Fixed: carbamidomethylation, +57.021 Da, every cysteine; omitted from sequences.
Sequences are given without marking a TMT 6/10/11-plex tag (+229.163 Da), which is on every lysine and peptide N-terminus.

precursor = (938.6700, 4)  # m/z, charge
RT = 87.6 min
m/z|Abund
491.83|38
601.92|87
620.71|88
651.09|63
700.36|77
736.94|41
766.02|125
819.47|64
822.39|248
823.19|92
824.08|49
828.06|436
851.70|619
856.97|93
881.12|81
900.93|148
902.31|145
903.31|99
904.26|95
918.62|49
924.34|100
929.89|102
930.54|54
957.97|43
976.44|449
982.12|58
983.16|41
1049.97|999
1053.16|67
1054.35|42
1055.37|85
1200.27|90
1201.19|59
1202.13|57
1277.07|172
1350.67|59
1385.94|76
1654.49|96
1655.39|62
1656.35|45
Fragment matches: {"b12 2+": 766.02, "b13 2+": 822.39, "y16 2+": 828.06, "y8": 881.12, "b14 2+": 902.31, "b15 2+": 976.44, "y9": 982.12, "y9 isotope": 983.16, "y10": 1053.16, "y10 isotope": 1054.35, "y19 2+": 1055.37, "y11": 1200.27, "y11 isotope": 1201.19, "b21 2+": 1277.07, "b23 2+": 1385.94, "y16": 1654.49, "y16 isotope": 1655.39}
Candidate sequences: {"QTFTGHESDINAICFFPN(+0.98)GNAFATGSDDATCR": 0.70, "QTFTGHESDINAICFFPNGN(+0.98)AFATGSDDATCR": 0.15}
Precursor neutral mass: 3750.651 Da

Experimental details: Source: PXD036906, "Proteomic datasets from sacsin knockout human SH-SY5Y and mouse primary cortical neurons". Biological source: Mus musculus. enzyme=trypsin. Which fragmentation method? CID. The fragment scans are low resolution (about ±0.5 m/z).